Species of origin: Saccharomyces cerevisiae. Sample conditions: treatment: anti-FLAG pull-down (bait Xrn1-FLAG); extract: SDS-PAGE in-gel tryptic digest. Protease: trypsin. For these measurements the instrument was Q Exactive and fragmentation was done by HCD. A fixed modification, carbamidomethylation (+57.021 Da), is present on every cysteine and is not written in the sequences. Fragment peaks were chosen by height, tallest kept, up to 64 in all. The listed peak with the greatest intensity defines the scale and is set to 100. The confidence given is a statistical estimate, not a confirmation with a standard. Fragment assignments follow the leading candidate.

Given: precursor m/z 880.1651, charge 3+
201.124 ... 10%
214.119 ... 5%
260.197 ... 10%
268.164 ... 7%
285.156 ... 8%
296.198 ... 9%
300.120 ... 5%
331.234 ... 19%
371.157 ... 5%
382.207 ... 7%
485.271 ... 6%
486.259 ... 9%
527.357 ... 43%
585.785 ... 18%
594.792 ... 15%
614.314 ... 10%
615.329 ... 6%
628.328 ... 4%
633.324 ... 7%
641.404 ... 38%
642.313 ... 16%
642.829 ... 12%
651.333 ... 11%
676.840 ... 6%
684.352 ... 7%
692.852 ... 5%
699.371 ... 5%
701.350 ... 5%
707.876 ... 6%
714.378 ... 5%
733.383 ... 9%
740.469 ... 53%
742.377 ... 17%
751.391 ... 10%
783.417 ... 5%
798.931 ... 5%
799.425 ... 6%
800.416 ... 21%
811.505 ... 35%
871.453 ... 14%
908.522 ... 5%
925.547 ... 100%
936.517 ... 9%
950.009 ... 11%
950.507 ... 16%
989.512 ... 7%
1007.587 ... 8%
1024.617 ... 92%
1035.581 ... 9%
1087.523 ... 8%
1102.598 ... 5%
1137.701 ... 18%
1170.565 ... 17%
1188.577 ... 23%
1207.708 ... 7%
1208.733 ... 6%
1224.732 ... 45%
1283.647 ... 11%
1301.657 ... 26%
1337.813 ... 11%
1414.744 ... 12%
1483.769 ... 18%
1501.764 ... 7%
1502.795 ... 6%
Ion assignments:
  201.124 internal IS
  214.119 internal VN
  260.197 y2
  268.164 internal PVA
  285.156 internal VNA
  331.234 y3
  382.207 internal AVNP
  486.259 b4
  527.357 y5
  585.785 b11-H2O(2+)
  594.792 b11(2+)
  614.314 b5
  641.404 y6
  651.333 b12(2+)
  701.350 b6
  707.876 b13(2+)
  740.469 y7
  751.391 b14(2+)
  798.931 b15-H2O(2+)
  799.425 b15-NH3(2+)
  800.416 b7
  811.505 y8
  871.453 b8
  908.522 y9-NH3
  925.547 y9
  950.009 b18(2+)
  950.507 b18(2+) isotope
  1007.587 y10-NH3
  1024.617 y10
  1087.523 b10
  1137.701 y11
  1170.565 b11-H2O
  1188.577 b11
  1207.708 y12-NH3
  1224.732 y12
  1283.647 b12-H2O
  1301.657 b12
  1337.813 y13
  1414.744 b13
  1483.769 b14-H2O
  1501.764 b14
Candidate peptides:
* DKEIQSVASETLISIVNAVNPVAIK (99%)
Elemental formula: C116H200N30O39; Precursor mass error: +5.5 ppm; Explained intensity: 83%; Bond coverage: 18 of 24; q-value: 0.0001; From protein: Elongation factor 3A (YEF3, P16521); Protein's organism: Saccharomyces cerevisiae; Precursor neutral mass: 2637.473 Da; Residues whose order the peaks leave open: D1-I4, S9-E10, P21-V22, I24-K25